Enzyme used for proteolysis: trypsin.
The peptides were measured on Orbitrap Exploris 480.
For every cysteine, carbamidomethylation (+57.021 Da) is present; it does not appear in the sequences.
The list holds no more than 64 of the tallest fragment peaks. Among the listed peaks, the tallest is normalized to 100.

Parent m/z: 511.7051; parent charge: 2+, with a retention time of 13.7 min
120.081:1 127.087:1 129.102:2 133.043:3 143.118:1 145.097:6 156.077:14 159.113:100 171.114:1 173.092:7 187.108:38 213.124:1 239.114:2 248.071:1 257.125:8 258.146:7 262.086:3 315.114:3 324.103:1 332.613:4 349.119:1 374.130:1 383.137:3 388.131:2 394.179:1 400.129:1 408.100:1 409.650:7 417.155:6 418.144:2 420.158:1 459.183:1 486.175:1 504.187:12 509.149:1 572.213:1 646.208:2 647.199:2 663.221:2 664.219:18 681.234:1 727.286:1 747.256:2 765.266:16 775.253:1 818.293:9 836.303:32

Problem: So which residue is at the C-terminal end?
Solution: H = histidine.

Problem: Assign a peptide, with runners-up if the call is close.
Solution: SVATCSCTH (high, 99%)

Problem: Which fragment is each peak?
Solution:
156.077,y1
257.125,y2
417.155,y3
504.187,y4
664.219,y5
332.613,y5 2+
765.266,y6
383.137,y6 2+
836.303,y7
187.108,b2
258.146,b3
239.114,y2-H2O
486.175,y4-H2O
646.208,y5-H2O
747.256,y6-H2O
374.130,y6-H2O 2+
818.293,y7-H2O
409.650,y7-H2O 2+
459.183,y8-H2O 2+
159.113,a2
143.118,VA-CO internal
145.097,AT-CO internal
171.114,VA internal
173.092,AT internal
248.071,CS internal
262.086,TC internal
349.119,TCS internal
408.100,CSC internal
420.158,ATCS internal
509.149,TCSC internal
133.043,imm(C(cam))

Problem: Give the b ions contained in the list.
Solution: b2 and b3.

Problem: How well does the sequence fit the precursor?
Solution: We calculate m/z 511.7051, so the error is -0.1 ppm.

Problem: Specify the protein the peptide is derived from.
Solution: Fibrinogen C-terminal domain-containing protein (LOC127355608, A0A8C4DLX5), residues 241 to 249.

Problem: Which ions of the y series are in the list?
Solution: y1, y2, y3, y4, y5, y6 and y7.